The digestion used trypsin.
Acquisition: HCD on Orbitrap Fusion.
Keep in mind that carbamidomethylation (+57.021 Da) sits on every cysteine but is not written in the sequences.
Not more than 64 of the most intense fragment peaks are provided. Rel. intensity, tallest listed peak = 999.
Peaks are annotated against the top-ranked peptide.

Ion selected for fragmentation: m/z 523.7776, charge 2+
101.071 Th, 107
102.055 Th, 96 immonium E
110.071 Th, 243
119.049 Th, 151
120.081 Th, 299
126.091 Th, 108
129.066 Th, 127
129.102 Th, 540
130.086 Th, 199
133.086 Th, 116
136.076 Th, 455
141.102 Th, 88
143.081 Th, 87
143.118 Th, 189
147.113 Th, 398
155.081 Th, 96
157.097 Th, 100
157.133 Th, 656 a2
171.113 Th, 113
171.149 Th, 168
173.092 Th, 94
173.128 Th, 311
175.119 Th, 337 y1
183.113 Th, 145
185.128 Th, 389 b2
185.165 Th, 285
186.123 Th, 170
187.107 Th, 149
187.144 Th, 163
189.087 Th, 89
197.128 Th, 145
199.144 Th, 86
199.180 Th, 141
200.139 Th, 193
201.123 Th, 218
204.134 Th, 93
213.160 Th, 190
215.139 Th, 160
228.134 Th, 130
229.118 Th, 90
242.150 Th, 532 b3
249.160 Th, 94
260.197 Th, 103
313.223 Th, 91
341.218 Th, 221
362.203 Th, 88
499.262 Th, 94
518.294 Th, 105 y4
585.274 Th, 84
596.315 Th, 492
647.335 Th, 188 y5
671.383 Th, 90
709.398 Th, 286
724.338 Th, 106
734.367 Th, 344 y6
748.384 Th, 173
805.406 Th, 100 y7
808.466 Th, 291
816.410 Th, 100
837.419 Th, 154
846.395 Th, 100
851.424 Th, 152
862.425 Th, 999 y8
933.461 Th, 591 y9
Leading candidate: IAGASEETLR, confident, 99%
Mods: none
Calculated monoisotopic mass: 1045.5404 Da
Backbone bonds with an ion: 7 of 9
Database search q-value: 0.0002
Residues the ladder does not order: E7-L9